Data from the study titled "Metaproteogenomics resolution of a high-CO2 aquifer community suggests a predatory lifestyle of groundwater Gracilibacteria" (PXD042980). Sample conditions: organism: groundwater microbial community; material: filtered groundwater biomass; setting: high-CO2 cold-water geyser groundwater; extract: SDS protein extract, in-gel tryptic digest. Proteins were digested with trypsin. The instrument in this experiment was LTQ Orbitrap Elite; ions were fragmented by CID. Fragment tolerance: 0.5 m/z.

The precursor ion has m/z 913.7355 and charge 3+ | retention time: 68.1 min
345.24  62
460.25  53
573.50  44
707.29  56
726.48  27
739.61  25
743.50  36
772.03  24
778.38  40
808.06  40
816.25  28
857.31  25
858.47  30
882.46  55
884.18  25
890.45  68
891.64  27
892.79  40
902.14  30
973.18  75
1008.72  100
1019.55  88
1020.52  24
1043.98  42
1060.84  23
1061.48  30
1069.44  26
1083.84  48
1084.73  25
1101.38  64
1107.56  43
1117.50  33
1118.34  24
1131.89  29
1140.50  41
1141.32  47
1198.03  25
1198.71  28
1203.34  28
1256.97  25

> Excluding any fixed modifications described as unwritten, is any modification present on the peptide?
Yes, report oxidation on M15 and oxidation on M18.

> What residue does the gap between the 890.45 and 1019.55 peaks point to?
Spacing 129.10 -> glutamate (E), residue mass 129.04.

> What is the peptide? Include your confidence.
{"GNYGFNAANDTYGDM[Oxidation]IEM[Oxidation]GILDPTK": "very high"}

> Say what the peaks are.
345.24 (y3) | 460.25 (y4) | 573.50 (y5) | 743.50 (y7) | 890.45 (y8) | 1019.55 (y9) | 808.06 (y14^2) | 858.47 (y15^2) | 973.18 (y17^2) | 1008.72 (y18^2) | 1043.98 (y19^2) | 1101.38 (y20^2) | 1203.34 (y22^2) | 1083.84 (b20^2) | 1140.50 (b21^2) | 1198.03 (b22^2) | 707.29 (b7-NH3) | 778.38 (b8-NH3) | 726.48 (y13^2 or y7-NH3) | 891.64 (y8+i) | 1020.52 (y9+i)